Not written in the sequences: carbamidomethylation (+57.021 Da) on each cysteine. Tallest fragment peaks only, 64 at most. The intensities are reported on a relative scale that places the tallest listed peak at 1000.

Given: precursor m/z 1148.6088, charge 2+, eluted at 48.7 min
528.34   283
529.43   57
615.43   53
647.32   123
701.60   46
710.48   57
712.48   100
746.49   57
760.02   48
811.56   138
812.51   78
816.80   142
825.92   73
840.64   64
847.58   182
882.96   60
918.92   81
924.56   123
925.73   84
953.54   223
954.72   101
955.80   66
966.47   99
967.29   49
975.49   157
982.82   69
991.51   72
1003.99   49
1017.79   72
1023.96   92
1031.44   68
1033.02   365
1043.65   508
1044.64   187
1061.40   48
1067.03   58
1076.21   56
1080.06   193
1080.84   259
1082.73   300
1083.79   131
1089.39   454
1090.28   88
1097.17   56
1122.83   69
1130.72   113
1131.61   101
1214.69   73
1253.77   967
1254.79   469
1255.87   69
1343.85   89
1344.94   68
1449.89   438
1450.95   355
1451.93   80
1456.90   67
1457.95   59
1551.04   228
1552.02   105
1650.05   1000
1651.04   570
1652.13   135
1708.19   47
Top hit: LAERIEQIEGNPVTVGEIDIT (prob. 99%)
Modified residues: none
Theoretical neutral mass: 2295.1958 Da
Matched intensity: 65%
Backbone bonds with an ion: 9 of 20
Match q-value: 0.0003
From protein: Bifunctional protein PyrR (pyrR, P39765)
Position in protein: 50-70
Taxon: Bacillus subtilis
Order not fixed by the main ion series: L1-E6, G10-N11, P12-V13, G16-I20
Identified fragments: 647.32 [y6], 746.49 [y7], 847.58 [y8], 1043.65 [y10], 1214.69 [y12], 1343.85 [y13], 1456.90 [y14], 712.48 [b6], 840.64 [b7], 953.54 [b8], 1082.73 [b9], 1253.77 [b11], 1449.89 [b13], 1551.04 [b14], 1650.05 [b15], 1089.39 [b20²⁺], 1122.83 [b10-NH3], 954.72 [b8 isotope], 1044.64 [y10 isotope], 1083.79 [b9 isotope], 1254.79 [b11 isotope], 1344.94 [y13 isotope], 1450.95 [b13 isotope], 1457.95 [y14 isotope], 1552.02 [b14 isotope], 1651.04 [b15 isotope]

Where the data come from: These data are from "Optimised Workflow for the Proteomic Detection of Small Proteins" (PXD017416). The sample was taken from Bacillus subtilis subsp. subtilis str. 168. Sample conditions: strain: 168 trp+; material: cells (intracellular proteins); extract: Arg-C digest; method: LTQ Orbitrap Elite, CID. The spectra were recorded with CID fragmentation. Fragment m/z values are accurate only to about 0.5.